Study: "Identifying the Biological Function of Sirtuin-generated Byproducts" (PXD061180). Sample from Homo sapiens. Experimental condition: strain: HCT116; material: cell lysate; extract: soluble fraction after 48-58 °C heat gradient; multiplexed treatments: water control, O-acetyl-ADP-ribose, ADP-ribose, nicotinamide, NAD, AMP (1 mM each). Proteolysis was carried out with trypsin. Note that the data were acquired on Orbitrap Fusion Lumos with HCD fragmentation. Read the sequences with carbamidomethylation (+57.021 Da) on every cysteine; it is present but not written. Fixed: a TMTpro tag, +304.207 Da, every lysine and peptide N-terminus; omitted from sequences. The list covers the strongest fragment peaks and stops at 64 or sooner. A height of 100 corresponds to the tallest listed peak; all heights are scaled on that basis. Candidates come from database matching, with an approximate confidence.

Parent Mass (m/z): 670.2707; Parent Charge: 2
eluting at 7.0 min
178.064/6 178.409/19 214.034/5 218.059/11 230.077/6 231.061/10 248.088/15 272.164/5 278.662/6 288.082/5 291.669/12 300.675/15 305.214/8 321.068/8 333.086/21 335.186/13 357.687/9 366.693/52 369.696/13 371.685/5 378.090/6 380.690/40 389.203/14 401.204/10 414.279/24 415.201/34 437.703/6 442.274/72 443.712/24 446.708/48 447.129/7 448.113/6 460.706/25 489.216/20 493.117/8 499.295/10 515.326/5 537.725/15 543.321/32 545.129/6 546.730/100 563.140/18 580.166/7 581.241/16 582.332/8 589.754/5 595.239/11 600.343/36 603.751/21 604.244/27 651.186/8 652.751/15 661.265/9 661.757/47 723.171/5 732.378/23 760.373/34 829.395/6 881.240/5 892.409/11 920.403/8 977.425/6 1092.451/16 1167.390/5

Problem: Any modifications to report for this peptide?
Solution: No reportable modification.

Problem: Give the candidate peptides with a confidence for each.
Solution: HTGCCGDND
Estimated confidence: 99%

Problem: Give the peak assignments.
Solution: internal GC (218.059), y2-H2O (230.077), y2-NH3 (231.061), y2 (248.088), cleaved tag (305.214), internal CC (321.068), internal CGD (333.086), b4-H2O(2+) (371.685), internal GCC (378.090), b4(2+) (380.690), a1 (414.279), b1 (442.274), internal CGDN (447.129), b5(2+) (460.706), b6(2+) (489.216), internal CCGD (493.117), a2 (515.326), b7-H2O(2+) (537.725), b2 (543.321), b7(2+) (546.730), y5-NH3 (563.140), y5 (580.166), b3-H2O (582.332), b8-NH3(2+) (595.239), b3 (600.343), b8(2+) (603.751), precursor-H2O(2+) (661.265), precursor-NH3(2+) (661.757), y6-NH3 (723.171), a4 (732.378), b4 (760.373), y8-NH3 (881.240), a5 (892.409), b5 (920.403), b6 (977.425), b7 (1092.451)

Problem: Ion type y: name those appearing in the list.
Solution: y2 and y5.